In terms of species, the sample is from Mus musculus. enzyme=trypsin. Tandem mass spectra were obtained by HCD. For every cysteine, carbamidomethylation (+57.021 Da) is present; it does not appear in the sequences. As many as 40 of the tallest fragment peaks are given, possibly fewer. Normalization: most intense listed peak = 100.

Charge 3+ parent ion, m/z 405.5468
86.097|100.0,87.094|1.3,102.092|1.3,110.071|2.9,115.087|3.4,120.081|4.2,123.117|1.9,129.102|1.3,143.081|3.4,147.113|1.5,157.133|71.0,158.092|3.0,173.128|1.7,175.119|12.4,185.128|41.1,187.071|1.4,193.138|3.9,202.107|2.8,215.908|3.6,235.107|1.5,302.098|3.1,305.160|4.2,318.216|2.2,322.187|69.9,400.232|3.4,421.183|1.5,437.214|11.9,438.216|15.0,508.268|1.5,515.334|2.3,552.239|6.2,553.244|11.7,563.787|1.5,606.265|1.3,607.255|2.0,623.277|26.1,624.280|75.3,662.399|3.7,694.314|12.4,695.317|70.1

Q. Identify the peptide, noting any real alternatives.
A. AQSEHFINLR
Reliability: secure, 99%

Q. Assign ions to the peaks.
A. y1 (175.12), y4 (515.33), y5 (662.40), y6++ (400.23), y8++ (508.27), b5 (553.24), y1-NH3 (158.09), y9-NH3++ (563.79), imm L/I (86.10), imm H (110.07), imm F (120.08)

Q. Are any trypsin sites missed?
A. No site was missed.